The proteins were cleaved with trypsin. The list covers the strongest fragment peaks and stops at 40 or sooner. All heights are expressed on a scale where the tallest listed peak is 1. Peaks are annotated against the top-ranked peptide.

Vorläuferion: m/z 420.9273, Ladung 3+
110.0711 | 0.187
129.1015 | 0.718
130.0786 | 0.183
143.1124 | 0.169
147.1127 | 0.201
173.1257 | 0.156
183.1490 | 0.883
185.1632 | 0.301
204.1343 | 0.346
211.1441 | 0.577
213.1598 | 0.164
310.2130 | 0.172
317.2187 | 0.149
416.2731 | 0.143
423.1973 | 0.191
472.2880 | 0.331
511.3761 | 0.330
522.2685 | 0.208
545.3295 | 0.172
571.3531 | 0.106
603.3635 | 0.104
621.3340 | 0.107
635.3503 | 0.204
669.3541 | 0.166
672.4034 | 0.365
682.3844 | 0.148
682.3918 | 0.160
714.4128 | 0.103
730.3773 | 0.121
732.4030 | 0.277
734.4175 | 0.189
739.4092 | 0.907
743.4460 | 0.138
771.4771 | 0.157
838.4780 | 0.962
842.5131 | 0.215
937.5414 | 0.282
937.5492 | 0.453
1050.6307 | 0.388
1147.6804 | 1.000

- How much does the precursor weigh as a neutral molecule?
  From (m/z − 1.00728) × 3 we get 1259.760 Da.

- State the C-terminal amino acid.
  That is lysine (K).

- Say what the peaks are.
  110.0711 is immonium H; 129.1015 is y1-H2O; 147.1127 is y1; 183.1490 is a2; 185.1632 is int LV-CO; 204.1343 is y2; 211.1441 is b2; 213.1598 is int LV; 310.2130 is int PLV; 317.2187 is y3; 423.1973 is int VGHE; 545.3295 is y5; 603.3635 is int PLVVGH; 682.3918 is y6; 739.4092 is y7; 838.4780 is y8; 937.5492 is y9; 1050.6307 is y10; 1147.6804 is y11

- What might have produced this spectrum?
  {"LPLVVGHEVIGK": "99%"}

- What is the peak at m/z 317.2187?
  m/z: 317.2187 | Ion: y3 | Description: the last 3 residues (IGK), charge 1+

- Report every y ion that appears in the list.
  y1, y2, y3, y5, y6, y7, y8, y9, y10 and y11.

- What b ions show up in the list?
  b2.

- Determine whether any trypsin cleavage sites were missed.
  Missed cleavages: none.